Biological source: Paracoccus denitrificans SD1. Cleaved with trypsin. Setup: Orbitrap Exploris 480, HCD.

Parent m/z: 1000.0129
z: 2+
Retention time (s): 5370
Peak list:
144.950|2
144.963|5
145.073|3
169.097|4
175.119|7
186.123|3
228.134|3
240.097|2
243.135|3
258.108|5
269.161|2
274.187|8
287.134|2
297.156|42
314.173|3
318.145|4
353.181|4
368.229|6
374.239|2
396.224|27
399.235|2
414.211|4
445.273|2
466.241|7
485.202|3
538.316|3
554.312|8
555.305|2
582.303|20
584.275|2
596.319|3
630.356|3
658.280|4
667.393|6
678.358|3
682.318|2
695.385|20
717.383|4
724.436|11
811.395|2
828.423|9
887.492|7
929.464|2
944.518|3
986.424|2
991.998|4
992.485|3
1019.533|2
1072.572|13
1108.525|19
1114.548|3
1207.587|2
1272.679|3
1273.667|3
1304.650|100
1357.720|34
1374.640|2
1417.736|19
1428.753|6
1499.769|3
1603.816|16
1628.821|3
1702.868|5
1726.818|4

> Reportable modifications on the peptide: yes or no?
No modification to report.

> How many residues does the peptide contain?
Its length is 17 residues.

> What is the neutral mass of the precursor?
Using (m/z − 1.00728) × 2, the mass is 1998.011 Da.

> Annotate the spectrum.
175.119 y1 +R, 724.436 y6, 887.492 y7 +Y, 1357.720 y11, 1428.753 y12 +A, 1499.769 y13 +A, 1628.821 y14 +E, 258.108 b2 +EQ, 287.134 y2-NH3, 399.235 y3-H2O, 240.097 b2-H2O, 353.181 b3-H2O

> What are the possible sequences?
EQIEAAPELMYPPILER (fairly high)
Likely co-fragmented peptide: PAQVWLPVPSLETDYQR, 2+, precursor 1000.02. Ions: 169.097 b2, 297.156 b3, 396.224 b4, 466.241 y3, 582.303 b5, 682.318 y5, 695.385 b6, 1108.525 y9, 1207.587 y10, 1304.650 y11, 1417.736 y12, 1603.816 y13, 1702.868 y14